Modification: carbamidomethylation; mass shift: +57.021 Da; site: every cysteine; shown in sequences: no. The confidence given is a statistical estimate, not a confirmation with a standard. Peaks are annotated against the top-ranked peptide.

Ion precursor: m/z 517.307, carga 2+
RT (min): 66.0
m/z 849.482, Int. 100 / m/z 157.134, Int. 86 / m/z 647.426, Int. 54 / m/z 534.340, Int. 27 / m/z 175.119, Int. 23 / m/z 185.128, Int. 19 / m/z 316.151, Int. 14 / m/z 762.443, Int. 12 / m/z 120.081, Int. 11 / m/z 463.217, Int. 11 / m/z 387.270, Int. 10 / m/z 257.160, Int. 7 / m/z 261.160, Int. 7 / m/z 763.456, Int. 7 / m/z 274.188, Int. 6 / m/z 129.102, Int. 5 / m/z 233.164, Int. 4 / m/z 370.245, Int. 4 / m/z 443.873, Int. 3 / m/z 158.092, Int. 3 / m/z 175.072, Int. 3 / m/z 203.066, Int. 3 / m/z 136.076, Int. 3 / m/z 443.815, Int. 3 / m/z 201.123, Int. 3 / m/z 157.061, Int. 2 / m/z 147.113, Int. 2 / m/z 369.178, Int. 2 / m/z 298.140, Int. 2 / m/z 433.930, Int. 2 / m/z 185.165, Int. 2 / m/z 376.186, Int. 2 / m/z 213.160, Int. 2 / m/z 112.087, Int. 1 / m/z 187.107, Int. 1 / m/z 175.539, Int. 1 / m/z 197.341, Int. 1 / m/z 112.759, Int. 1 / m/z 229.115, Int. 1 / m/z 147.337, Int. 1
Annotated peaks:
ion	m/z
y1	175.119
y2	274.188
y3	387.270
y4	534.340
y5	647.426
y6	762.443
y7	849.482
b2	185.128
y1-NH3	158.092
y2-NH3	257.160
y3-NH3	370.245
b4-H2O	369.178
a2	157.134
int SD-CO	175.072
int LV-CO	185.165
int LS	201.123
int SD	203.066
int LV	213.160
int LF-CO	233.164
int LF	261.160
int LSD-H2O	298.140
int LSD	316.151
int DLF	376.186
int SDLF	463.217
R-NH3 immonium	112.087
F immonium	120.081
Match: ALSDLFLVR
Estimated probability: 99%
Modifications: none | Molecular formula: C48H80N12O13 | Calculated monoisotopic mass: 1032.5968 Da | Share of listed intensity explained: 92% | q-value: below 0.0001 | Source protein: Uncharacterized protein (FUT82_11700, A0A0B7GUJ0) | Protein positions: 359-367 | Order not shown by the fragments: A1-L2

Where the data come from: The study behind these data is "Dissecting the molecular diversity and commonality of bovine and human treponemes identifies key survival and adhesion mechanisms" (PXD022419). The sample: material: cell pellet. Enzyme: trypsin. The mass spectrometer was Q Exactive.